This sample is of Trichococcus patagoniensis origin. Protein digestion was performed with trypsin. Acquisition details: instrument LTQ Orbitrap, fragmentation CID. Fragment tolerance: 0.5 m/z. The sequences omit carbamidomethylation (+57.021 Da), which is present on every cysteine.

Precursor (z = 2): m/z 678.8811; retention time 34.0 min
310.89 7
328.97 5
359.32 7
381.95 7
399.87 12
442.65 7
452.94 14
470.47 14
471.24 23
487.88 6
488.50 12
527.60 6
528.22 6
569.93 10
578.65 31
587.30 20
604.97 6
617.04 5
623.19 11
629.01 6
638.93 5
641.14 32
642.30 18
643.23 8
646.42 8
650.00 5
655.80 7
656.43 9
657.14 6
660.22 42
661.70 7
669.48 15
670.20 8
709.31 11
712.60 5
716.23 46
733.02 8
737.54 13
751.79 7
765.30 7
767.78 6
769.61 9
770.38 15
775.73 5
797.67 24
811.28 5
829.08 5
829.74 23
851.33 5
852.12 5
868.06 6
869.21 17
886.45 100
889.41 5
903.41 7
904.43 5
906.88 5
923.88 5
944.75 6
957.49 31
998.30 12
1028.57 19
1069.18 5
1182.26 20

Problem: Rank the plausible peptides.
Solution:
- SLQAAGLEVT[+27.9949]AIR - good, 90%

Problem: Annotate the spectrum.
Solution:
328.97	b3+
359.32	y3+
471.24	b5+
528.22	b6+
569.93	y11-H2O++
578.65	y11++
587.30	y5+
623.19	b7-H2O+
641.14	b7+
642.30	b7+ isotope
716.23	y6+
770.38	b8+
811.28	y7-H2O+
851.33	b9-H2O+
886.45	y8+
957.49	y9+
998.30	b10+
1028.57	y10+

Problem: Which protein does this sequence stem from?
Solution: Small ribosomal subunit protein uS11 (rpsK, A0A2T5IP70), residues 98 to 110.

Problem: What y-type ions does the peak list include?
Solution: y3, y5, y6, y8, y9, y10 and y11.